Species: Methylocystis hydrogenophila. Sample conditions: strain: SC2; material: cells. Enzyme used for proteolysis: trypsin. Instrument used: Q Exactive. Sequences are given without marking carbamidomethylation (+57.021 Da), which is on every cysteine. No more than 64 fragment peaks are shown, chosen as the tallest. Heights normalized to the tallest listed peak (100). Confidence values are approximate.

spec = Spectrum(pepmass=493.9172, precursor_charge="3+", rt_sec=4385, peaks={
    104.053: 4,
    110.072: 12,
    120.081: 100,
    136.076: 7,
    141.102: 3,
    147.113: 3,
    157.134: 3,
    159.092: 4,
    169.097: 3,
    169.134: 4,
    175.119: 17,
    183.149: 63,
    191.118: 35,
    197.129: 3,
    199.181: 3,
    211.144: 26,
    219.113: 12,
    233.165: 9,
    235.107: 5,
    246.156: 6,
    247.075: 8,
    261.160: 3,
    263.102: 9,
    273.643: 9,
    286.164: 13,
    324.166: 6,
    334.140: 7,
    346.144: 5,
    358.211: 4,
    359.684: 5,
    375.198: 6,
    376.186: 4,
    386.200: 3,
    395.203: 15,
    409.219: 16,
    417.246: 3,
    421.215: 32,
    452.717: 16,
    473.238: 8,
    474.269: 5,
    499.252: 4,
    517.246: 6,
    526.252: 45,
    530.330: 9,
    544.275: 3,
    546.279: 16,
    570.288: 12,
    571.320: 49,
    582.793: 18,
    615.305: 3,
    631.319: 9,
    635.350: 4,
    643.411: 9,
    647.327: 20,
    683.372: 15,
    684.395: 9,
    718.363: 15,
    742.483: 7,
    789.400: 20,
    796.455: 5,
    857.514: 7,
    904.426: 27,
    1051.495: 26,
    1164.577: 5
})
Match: FAPLFDAATHYAR
How sure: 0.99
Alternatives: -
Mods: none; Mass error: -0.6 ppm; Explained intensity: 76%; Cleavages seen: 11 of 12; Protein match: Transglutaminase family protein (EHO51_10300, A0A3G8M689); Position in protein: 124-136; Neutral mass: 1478.730 Da
Fragment assignments: 175.12 y1, 246.16 y2, 409.22 y3, 546.28 y4, 273.64 y4(2+), 647.33 y5, 324.17 y5(2+), 718.36 y6, 359.68 y6(2+), 789.40 y7, 395.20 y7(2+), 904.43 y8, 452.72 y8(2+), 1051.50 y9, 526.25 y9(2+), 1164.58 y10, 582.79 y10(2+), 631.32 y11(2+), 421.22 y11(3+), 219.11 b2, 386.20 y7-H2O(2+), 517.25 y9-H2O(2+), 191.12 a2, 183.15 PL-CO internal, 211.14 PL internal, 233.17 LF-CO internal, 235.11 YA internal, 261.16 LF internal, 263.10 FD internal, 334.14 FDA internal, 358.21 PLF internal, 376.19 LFD internal, 473.24 PLFD internal, 544.28 PLFDA internal, 110.07 H immonium, 120.08 F immonium, 136.08 Y immonium
Further peaks fit a co-eluting peptide: APTTAQIIIPVAER, charge 3, m/z 493.96; its peaks: 169.10 b2, 375.20 y3, 474.27 y4, 570.29 b6, 571.32 y5, 683.37 b7, 796.46 b8